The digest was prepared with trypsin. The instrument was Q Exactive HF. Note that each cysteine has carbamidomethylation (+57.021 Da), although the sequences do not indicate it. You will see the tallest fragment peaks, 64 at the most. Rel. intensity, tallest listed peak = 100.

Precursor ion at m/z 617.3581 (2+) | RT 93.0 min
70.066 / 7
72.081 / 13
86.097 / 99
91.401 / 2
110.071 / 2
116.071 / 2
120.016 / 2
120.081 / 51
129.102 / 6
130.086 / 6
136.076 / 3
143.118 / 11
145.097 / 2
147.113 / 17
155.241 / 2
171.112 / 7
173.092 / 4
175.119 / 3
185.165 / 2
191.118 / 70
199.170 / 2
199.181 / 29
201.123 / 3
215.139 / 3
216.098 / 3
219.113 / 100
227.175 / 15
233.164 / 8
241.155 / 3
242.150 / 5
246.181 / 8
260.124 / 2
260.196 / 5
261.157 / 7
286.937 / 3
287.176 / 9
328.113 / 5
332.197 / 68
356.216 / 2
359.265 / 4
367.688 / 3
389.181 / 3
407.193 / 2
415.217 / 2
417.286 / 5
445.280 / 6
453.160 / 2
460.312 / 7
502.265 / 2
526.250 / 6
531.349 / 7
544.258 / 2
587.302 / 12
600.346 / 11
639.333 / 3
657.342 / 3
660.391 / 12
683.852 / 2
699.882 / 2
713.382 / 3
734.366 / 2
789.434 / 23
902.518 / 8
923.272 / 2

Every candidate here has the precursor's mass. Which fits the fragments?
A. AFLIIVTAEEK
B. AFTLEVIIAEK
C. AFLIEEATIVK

AFLIEEATIVK, candidate C. Series b and y, matched ions: 6 for A, 2 for B and 11 for C.

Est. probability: 0.99
Ions assigned: immonium V 72.08 | immonium L/I 86.10 | immonium F 120.08 | y(1)-H2O 129.10 | y(1)-NH3 130.09 | internal AT-CO 145.10 | y(1) 147.11 | internal AT 173.09 | a(2) 191.12 | internal LI-CO 199.18 | internal TI 215.14 | b(2) 219.11 | internal LI 227.18 | internal FL-CO 233.16 | y(2) 246.18 | internal FL 261.16 | b(3) 332.20 | internal LIE 356.22 | y(3) 359.27 | internal EATI 415.22 | a(4) 417.29 | b(4) 445.28 | y(4) 460.31 | y(5) 531.35 | y(6) 660.39 | y(7) 789.43 | y(8) 902.52